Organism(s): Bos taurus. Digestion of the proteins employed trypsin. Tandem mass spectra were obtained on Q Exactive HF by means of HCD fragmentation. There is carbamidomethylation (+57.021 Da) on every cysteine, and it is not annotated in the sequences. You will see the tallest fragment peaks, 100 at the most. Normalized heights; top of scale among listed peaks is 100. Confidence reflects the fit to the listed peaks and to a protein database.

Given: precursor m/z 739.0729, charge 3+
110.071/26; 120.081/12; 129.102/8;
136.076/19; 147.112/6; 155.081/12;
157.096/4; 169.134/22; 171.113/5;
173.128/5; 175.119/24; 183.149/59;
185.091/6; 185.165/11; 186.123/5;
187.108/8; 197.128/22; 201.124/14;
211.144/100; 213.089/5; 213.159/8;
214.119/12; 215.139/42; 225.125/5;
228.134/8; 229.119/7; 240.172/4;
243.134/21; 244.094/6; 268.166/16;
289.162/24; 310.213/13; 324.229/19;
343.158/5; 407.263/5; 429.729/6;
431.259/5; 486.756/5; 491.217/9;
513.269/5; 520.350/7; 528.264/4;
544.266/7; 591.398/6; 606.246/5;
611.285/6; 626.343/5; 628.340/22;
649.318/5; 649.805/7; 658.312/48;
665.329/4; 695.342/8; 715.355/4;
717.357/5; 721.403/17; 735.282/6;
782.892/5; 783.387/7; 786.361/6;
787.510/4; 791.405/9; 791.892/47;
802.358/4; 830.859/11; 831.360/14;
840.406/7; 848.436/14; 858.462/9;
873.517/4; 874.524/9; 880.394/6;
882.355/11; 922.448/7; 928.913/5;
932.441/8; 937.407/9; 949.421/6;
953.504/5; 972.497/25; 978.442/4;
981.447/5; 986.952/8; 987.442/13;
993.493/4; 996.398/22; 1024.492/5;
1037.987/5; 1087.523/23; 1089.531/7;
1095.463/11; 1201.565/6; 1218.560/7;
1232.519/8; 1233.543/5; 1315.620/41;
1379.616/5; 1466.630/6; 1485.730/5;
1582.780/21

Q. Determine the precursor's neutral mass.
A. Subtract 1.00728 from the m/z and multiply the result by 3: 2214.197 Da.

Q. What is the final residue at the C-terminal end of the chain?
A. Arginine, written R.

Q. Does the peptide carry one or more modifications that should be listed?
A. Affirmative: deamidation on N12.

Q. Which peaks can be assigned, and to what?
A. y(1)+ 175.119; y(6)+ 721.403; y(7)+ 858.462; y(7)++ 429.729; y(8)+ 972.497; y(8)++ 486.756; y(9)+ 1087.523; y(9)++ 544.266; y(10)+ 1218.560; y(11)+ 1315.620; y(11)++ 658.312; y(13)+ 1485.730; y(14)+ 1582.780; y(14)++ 791.892; y(15)++ 848.436; y(17)++ 953.504; b(2)+ 211.144; b(3)+ 310.213; b(4)+ 407.263; b(5)+ 520.350; b(8)+ 787.510; y(11)-NH3++ 649.805; y(14)-NH3++ 783.387; a(2)+ 183.149; internal PG 155.081; internal PV-CO 169.134; internal GL 171.113; internal IV-CO 185.165; internal PV 197.128; internal IV 213.159; internal LPG 268.166; internal PIL 324.229; internal PGLPMN(deam) 611.285; H immonium 110.071; Y immonium 136.076

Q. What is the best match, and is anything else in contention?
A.
1) IPVPILPGLPMN(deam)NHGNYIVR [almost certain]

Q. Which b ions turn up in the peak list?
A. b2, b3, b4, b5 and b8.

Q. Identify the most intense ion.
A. m/z 211.144 = b(2)+; the first 2 residues (IP), charge 1+.

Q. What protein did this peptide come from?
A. Electron transfer flavoprotein-ubiquinone oxidoreductase, mitochondrial (ETFDH, Q2KIG0), residues 156 to 175.